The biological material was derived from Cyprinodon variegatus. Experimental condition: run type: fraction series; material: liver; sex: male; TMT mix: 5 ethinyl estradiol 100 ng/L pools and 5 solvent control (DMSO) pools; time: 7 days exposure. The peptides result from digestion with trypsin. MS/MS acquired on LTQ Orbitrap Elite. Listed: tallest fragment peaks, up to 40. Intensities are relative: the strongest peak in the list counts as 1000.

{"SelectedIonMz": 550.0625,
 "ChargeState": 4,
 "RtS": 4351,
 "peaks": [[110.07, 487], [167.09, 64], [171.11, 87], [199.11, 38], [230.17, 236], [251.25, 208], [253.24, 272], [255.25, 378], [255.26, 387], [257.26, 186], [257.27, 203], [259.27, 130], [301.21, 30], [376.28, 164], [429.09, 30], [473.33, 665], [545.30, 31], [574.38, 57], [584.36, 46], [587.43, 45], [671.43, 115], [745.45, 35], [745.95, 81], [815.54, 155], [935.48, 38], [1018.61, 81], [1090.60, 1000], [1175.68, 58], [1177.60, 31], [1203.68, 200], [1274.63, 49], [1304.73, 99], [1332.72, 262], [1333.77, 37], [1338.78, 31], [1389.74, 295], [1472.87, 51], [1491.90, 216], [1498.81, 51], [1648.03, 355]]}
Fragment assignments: 376.28 (y1 +K(tmt)); 473.33 (y2 +P); 574.38 (y3 +T); 671.43 (y4 +P); 587.43 (b1 +(tmt)-K(tmt)); 815.54 (b3 +ID); 1090.60 (b5 +C(cam)D); 1203.68 (b6 +L); 1332.72 (b7 +E); 1389.74 (b8 +G); 1175.68 (a6); 1304.73 (a7); 171.11 (internal PT-CO); 199.11 (internal PT); 110.07 (immonium H); 230.17 (tag ion)
Top hit: (tmt)-K(tmt)IDC(cam)DLEGHPTPK(tmt) - confident, 99%
Formula: C88[13C]12H164N21[15N]3O28S
Theoretical neutral mass: 2196.2181 Da
Precursor error: +1.3 ppm
Backbone bonds with an ion: 10 of 12
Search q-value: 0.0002
Order not shown by the fragments: I2-D3, C4-D5